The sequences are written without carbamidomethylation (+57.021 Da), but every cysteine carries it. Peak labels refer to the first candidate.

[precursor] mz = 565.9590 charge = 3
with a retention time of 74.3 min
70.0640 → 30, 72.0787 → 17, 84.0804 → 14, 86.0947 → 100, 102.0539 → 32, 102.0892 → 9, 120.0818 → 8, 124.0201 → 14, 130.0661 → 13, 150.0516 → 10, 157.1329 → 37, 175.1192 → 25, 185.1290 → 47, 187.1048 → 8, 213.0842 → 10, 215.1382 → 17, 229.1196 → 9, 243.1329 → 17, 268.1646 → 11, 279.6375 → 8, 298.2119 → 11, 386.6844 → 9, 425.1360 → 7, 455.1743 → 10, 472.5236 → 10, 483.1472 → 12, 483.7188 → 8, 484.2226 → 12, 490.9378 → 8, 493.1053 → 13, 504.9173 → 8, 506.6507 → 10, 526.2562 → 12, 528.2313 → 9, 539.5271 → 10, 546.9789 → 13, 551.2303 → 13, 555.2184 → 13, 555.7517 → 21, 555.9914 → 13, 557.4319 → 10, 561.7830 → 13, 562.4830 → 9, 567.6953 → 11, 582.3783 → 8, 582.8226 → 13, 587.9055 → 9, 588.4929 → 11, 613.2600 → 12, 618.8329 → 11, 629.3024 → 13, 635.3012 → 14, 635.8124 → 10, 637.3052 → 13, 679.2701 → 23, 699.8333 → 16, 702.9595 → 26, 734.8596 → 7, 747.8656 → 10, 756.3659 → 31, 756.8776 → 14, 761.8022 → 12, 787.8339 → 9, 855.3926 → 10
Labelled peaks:
ion	m/z
L/I immonium	86.09
E immonium	102.05
a2	157.13
y1	175.12
b2	185.13
b3	298.21
y8-18^2	483.72
y4	484.22
y9^2	528.23
y5	613.26
y11^2	635.30
y12^2	699.83
y13-17^2	747.87
y13^2	756.37
y7	855.39
Assignment: AILETLAEIEEDGHR - 0.99
Mods: none
Matched intensity: 38%
Bond coverage: 8 of 14
Measured neutral mass: 1694.855 Da

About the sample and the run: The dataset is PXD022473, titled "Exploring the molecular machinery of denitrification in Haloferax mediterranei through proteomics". The origin of the sample is Haloferax mediterranei ATCC 33500. Recorded for this sample: strain: R-4 (ATCC 33500); material: membrane fraction (detergent micelles); genotype: wild type; treatment: anaerobic with 50 mM nitrate (denitrifying); time: 6 days anaerobic incubation; medium: 20% salt water with 0.5% yeast extract; extract: Triton X-100 solubilised membrane proteins; method: reversed-phase peptide LC, positive ESI QTOF, Auto MS/MS. Protein cleavage by trypsin. Ion dissociation was performed by CID.